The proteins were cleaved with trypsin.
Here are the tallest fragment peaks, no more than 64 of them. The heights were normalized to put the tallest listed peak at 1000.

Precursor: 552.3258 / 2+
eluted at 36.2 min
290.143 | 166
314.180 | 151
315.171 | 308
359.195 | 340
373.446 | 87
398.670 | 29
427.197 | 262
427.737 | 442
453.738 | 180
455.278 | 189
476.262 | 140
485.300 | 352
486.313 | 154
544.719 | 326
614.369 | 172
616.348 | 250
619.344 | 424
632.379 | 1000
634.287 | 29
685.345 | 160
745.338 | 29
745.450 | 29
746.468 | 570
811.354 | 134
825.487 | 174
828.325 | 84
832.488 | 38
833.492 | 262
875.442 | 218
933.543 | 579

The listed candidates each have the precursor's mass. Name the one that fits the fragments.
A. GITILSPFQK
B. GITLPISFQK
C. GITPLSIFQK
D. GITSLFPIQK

D. Matched b and y ion counts: 2 for A, 2 for B, 2 for C and 7 for D.

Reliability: secure, 99%
Explained peaks: 632.379 is y5; 933.543 is y8; 619.344 is b6; 485.300 is y4; 359.195 is b4; 832.488 is y7; 745.450 is y6